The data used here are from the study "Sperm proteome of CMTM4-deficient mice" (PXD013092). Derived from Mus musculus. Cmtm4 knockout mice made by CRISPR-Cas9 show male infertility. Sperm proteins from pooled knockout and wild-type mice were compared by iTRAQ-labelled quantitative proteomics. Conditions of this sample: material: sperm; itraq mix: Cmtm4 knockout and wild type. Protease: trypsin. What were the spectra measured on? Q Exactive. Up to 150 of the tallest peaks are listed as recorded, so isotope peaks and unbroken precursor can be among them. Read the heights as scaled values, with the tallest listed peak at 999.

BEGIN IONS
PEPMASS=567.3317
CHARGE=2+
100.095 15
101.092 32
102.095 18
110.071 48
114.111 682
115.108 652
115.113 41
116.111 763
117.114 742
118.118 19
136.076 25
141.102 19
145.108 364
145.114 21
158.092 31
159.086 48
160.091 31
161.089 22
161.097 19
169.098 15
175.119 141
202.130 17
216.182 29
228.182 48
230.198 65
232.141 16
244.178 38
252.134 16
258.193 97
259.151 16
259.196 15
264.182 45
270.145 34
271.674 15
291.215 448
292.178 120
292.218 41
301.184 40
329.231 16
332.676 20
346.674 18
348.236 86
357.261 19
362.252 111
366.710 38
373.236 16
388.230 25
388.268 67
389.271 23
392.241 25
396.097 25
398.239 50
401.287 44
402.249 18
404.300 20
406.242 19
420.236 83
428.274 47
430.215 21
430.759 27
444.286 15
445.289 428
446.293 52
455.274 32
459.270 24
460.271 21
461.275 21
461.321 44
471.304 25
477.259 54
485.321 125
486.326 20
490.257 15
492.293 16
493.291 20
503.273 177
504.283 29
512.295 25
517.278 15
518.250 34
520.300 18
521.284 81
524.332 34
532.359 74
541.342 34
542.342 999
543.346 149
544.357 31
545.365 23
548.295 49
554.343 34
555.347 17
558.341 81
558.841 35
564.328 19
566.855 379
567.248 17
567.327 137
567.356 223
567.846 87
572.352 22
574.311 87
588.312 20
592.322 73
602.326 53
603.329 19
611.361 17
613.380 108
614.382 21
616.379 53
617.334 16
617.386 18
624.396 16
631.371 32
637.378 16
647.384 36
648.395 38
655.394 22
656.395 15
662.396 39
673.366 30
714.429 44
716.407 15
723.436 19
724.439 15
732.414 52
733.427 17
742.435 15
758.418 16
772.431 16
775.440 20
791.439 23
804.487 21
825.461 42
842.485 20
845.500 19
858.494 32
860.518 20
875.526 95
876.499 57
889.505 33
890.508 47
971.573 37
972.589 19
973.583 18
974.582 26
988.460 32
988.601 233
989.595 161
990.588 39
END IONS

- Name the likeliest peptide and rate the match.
  (itraq4)-FQTAPPGK(itraq4)
Certainty: confident

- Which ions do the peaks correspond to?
  * 114.111 = reporter
* 115.108 = reporter
* 115.113 = reporter
* 116.111 = reporter
* 117.114 = reporter
* 118.118 = reporter 13C
* 141.102 = AP-CO internal
* 145.108 = cleaved tag
* 169.098 = AP internal
* 252.134 = PPG internal
* 264.182 = a1
* 270.145 = TAP internal
* 271.674 = y4++
* 291.215 = y1
* 292.178 = b1
* 292.218 = y1 13C
* 348.236 = y2
* 392.241 = a2
* 420.236 = b2
* 445.289 = y3
* 446.293 = y3 13C
* 493.291 = a3
* 503.273 = b3-H2O
* 521.284 = b3
* 524.332 = y4-H2O
* 542.342 = y4
* 543.346 = y4 13C
* 564.328 = a4
* 574.311 = b4-H2O
* 592.322 = b4
* 613.380 = y5
* 614.382 = y5 13C
* 714.429 = y6
* 825.461 = y7-NH3
* 842.485 = y7